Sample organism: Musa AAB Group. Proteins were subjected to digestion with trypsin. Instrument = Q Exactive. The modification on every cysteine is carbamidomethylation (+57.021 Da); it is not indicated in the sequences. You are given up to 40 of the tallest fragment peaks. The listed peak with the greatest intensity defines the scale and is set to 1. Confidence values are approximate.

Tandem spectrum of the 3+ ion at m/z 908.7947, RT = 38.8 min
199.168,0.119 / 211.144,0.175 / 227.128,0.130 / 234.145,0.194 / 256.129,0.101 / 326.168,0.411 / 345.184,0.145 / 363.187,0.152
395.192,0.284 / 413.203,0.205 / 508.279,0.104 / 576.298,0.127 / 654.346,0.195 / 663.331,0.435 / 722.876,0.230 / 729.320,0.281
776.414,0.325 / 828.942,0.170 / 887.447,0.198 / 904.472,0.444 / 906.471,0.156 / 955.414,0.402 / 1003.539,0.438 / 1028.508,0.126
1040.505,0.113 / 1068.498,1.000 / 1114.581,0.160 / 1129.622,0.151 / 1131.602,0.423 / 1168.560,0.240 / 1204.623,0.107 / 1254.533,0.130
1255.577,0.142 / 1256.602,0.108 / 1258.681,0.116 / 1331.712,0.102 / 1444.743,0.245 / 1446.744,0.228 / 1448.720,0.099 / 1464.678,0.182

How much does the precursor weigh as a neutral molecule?
From (m/z − 1.00728) × 3 we get 2723.362 Da.

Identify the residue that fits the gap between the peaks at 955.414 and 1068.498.
The match is leucine or isoleucine (L/I): gap 113.084, residue mass 113.084.

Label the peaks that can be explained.
y2 +SK 234.145; y3 +E 363.187; y5 +NV 576.298; y6 +S 663.331; y7 +L 776.414; y8 +Q 904.472; y9 +V 1003.539; y10 +Q 1131.602; y12 +SI 1331.712; y13 +D 1446.744; y15 2+ +PL 828.942; b6 729.320; b8 +PE 955.414; b9 +I 1068.498; y8-NH3 887.447; y10-NH3 1114.581; a9 1040.505; internal IP 211.144; internal PLD 326.168; internal PLDS 413.203; internal PLDSIQ 654.346

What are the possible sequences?
- IFHDDTPEIPLDSIQVQLSNVESK | 0.99

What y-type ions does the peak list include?
y2, y3, y5, y6, y7, y8, y9, y10, y12, y13 and y15.

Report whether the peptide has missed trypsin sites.
Zero missed sites.

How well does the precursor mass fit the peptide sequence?
The theoretical m/z is 908.7957, which gives an error of -1.1 ppm.